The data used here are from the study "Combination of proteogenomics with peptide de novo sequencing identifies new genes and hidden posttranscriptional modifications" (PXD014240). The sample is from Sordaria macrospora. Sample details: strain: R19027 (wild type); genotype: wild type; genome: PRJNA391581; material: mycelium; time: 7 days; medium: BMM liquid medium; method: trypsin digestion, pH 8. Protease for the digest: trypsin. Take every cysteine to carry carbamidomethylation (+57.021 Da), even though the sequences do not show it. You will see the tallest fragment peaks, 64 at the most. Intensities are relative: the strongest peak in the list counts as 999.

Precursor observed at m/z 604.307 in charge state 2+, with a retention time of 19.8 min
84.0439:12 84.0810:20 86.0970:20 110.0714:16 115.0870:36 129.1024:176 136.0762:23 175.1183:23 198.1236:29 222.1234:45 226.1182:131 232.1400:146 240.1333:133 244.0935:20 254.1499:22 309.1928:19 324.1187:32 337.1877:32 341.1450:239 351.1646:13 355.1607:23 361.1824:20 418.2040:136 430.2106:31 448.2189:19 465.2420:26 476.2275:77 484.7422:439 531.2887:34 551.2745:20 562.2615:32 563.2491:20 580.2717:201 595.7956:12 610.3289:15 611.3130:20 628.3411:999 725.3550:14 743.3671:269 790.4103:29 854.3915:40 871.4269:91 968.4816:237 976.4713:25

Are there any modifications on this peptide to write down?
Yes, report cyclisation to pyroglutamate on the N-terminus.

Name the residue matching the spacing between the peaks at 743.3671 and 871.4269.
The gap amounts to 128.0598; the matching residue is glutamine (Q) at residue mass 128.0586.

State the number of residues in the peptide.
The peptide has 11 residues.

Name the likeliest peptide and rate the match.
[Gln->pyro-Glu]-QKPQDPIGEGR
Confidence: 99%

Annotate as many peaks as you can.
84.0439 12 a1
84.0810 20 immonium K-NH3
86.0970 20 immonium L/I
110.0714 16 unknown
115.0870 36 unknown
129.1024 176 unknown
136.0762 23 unknown
175.1183 23 y1
198.1236 29 internal-PQ-CO
222.1234 45 b2-H2O
226.1182 131 internal-PQ
232.1400 146 y2
240.1333 133 b2
244.0935 20 internal-QD
254.1499 22 unknown
309.1928 19 a3
324.1187 32 unknown
337.1877 32 b3
341.1450 239 internal-PQD
351.1646 13 unknown
355.1607 23 unknown
361.1824 20 y3
418.2040 136 y4
430.2106 31 unknown
448.2189 19 b4-NH3
465.2420 26 b4
476.2275 77 y9-NH3++
484.7422 439 y9++
531.2887 34 y5
551.2745 20 unknown
562.2615 32 b5-H2O
563.2491 20 b5-NH3
580.2717 201 b5
595.7956 12 precursor-NH3++
610.3289 15 y6-H2O
611.3130 20 y6-NH3
628.3411 999 y6
725.3550 14 y7-H2O
743.3671 269 y7
790.4103 29 b7
854.3915 40 y8-NH3
871.4269 91 y8
968.4816 237 y9
976.4713 25 b9

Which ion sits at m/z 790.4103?
What appears at m/z 790.4103 is b7, namely the first 7 residues (QKPQDPI), charge 1+.

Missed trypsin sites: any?
None present.